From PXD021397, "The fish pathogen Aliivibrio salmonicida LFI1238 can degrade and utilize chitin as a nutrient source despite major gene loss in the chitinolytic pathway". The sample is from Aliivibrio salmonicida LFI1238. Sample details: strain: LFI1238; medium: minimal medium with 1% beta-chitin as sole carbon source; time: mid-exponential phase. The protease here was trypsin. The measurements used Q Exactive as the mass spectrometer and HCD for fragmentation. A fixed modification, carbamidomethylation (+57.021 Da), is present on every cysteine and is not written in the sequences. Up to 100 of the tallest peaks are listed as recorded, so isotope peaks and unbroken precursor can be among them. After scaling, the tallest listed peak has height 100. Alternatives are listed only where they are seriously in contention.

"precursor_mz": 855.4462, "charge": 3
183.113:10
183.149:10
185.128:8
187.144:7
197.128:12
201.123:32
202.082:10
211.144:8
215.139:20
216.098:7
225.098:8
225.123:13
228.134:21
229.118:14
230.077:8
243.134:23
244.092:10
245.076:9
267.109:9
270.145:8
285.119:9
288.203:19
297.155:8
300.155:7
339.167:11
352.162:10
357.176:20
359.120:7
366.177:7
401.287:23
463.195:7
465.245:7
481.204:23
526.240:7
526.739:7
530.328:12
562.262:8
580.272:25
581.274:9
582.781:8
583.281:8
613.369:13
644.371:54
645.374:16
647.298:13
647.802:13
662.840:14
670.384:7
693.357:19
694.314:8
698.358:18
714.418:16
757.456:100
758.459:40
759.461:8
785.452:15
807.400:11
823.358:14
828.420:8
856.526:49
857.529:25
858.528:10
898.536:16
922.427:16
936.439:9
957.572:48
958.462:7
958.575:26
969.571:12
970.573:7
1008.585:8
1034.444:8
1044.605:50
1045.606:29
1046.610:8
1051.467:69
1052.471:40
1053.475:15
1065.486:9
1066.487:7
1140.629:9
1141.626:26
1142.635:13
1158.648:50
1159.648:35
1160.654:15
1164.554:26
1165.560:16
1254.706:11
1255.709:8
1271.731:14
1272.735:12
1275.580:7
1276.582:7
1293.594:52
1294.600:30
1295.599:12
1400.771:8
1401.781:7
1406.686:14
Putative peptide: DIDHVINDEIELNSTVLNELIR (high)
Modifications: none | Elemental formula: C110H182N30O40 | Mass error: +1.5 ppm | Intensity explained: 78% | Bonds covered: 17 of 21 | Source protein: Exported protein, putative phage protein (VSAL_I1922, B6EGM7) | Protein positions: 124-145 | Taxon: Aliivibrio salmonicida | Neutral mass: 2563.317 Da | Order not fixed by the main ion series: D1-I2, D3-H4, T15-V16, I21-R22
Peak labels:
- y(2), 288.203
- y(3), 401.287
- y(4), 530.328
- y(5), 644.371
- y(6), 757.456
- y(8), 957.572
- y(9), 1044.605
- y(10), 1158.648
- y(11), 1271.731
- y(12), 1400.771
- b(2), 229.118
- b(4), 481.204
- b(5), 580.272
- b(6), 693.357
- b(7), 807.400
- b(8), 922.427
- b(9), 1051.467
- b(9)^2, 526.240
- b(10), 1164.554
- b(10)^2, 582.781
- b(11), 1293.594
- b(11)^2, 647.298
- b(12), 1406.686
- y(10)-18, 1140.629
- y(10)-17, 1141.626
- y(11)-17, 1254.706
- b(4)-18, 463.195
- b(5)-18, 562.262
- b(9)-17, 1034.444
- b(11)-18, 1275.580
- a(2), 201.123
- NS internal, 202.082
- EI-28 internal, 215.139
- NE-28 internal, 216.098
- EI-18 internal, 225.123
- IN internal, 228.134
- ND internal, 230.077
- EI internal, 243.134
- NE internal, 244.092
- DE internal, 245.076
- ELN-18 internal, 339.167
- DHV internal, 352.162
- ELN internal, 357.176
- NDE internal, 359.120
- IDH internal, 366.177
- IDHV internal, 465.245
- b(9)^2 M+1, 526.739
- b(5) M+1, 581.274
- b(10)^2 M+1, 583.281
- y(5) M+1, 645.374
- b(11)^2 M+1, 647.802
- y(6) M+1, 758.459
- y(6) M+2, 759.461
- y(8) M+1, 958.575
- y(9) M+1, 1045.606
- y(9) M+2, 1046.610
- b(9) M+1, 1052.471
- b(9) M+2, 1053.475
- y(10)-17 M+1, 1142.635
- y(10) M+1, 1159.648
- y(10) M+2, 1160.654
- b(10) M+1, 1165.560
- y(11)-17 M+1, 1255.709
- y(11) M+1, 1272.735
- b(11)-18 M+1, 1276.582
- b(11) M+1, 1294.600
- b(11) M+2, 1295.599
- y(12) M+1, 1401.781